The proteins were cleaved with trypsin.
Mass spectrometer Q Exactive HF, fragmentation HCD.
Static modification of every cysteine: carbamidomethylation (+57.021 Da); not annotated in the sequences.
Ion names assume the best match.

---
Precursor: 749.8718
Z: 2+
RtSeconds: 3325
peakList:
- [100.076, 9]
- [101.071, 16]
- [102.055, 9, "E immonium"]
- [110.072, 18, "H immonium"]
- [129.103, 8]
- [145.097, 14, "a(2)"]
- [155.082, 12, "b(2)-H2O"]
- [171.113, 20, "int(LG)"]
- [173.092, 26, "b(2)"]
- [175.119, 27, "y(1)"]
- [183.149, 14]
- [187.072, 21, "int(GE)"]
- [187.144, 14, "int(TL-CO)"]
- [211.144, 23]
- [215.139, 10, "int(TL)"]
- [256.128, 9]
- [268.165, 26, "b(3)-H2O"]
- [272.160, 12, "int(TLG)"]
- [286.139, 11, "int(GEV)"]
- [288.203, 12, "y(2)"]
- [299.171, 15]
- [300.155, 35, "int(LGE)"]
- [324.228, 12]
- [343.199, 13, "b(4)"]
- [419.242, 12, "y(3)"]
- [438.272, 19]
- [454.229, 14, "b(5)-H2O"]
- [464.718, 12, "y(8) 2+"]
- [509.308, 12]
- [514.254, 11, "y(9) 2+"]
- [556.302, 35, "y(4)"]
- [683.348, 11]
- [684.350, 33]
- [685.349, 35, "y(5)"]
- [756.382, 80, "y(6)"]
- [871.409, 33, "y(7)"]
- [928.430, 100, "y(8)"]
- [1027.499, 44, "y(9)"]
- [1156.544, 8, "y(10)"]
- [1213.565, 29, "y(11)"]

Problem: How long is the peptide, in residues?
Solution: 14 residues long.

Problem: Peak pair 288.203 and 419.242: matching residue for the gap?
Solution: Gap of 131.039 observed, consistent with residue mass 131.040 for methionine (M).

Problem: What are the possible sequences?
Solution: ATLGEVGN(+0.98)AEHMLR
Confidence in the match: firm

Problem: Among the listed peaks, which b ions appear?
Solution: b2 and b4.

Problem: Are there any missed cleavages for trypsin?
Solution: Missed cleavages: none.

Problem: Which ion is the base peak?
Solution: Peak at m/z 928.430, assigned y(8): the last 8 residues (GNAEHMLR), charge 1+.

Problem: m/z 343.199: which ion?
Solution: You are looking at b(4) at m/z 343.199, which corresponds to the first 4 residues (ATLG), charge 1+.